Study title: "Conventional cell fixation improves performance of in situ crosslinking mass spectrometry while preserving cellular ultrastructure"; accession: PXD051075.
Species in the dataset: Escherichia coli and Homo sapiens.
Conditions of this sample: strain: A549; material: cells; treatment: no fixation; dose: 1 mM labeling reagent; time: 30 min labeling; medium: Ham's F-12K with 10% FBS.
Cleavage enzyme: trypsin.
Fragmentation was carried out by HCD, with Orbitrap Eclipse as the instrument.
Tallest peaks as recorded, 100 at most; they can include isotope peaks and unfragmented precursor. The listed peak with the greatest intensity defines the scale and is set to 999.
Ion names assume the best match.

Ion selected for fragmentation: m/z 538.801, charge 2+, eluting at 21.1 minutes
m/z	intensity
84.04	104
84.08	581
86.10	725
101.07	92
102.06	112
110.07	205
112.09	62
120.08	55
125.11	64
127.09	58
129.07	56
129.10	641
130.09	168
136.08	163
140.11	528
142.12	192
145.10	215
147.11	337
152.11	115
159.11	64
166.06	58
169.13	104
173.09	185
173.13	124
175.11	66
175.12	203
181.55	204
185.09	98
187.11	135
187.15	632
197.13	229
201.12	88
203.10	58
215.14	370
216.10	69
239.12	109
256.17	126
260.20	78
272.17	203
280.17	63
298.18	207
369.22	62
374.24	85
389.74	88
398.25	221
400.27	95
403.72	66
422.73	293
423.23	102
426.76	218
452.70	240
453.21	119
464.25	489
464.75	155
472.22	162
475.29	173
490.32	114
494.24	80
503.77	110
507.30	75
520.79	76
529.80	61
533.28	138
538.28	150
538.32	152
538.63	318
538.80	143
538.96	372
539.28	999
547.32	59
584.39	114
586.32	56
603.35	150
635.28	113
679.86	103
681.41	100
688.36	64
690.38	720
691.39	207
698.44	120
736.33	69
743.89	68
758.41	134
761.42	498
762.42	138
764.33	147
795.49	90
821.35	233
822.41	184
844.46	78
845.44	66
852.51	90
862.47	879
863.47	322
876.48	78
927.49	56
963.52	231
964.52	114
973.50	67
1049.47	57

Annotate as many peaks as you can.
147.11	y1
260.20	y2
374.24	y3
475.29	y4
603.35	y5
690.38	y6
761.42	y7
862.47	y8
963.52	y9
215.14	b2
129.10	y1-H2O
130.09	y1-NH3
586.32	y5-NH3
844.46	y8-H2O
845.44	y8-NH3
422.73	y8-H2O²⁺
197.13	b2-H2O
298.18	b3-H2O
369.22	b4-H2O
187.15	a2
529.80	precursor-H2O²⁺
538.80	precursor²⁺
84.04	imm(Q-NH3)
84.08	imm(K-NH3)
86.10	imm(L/I)
101.07	imm(Q)
423.23	y8-H2O²⁺ isotope
691.39	y6 isotope
762.42	y7 isotope
863.47	y8 isotope
964.52	y9 isotope

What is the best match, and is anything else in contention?
- LTTASQTNIK, probability 99%

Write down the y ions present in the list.
y1, y2, y3, y4, y5, y6, y7, y8 and y9.

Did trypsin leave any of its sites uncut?
Zero.

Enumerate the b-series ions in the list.
b2.

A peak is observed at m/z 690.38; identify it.
Peak m/z 690.38 -> y6: the last 6 residues (SQTNIK), charge 1+.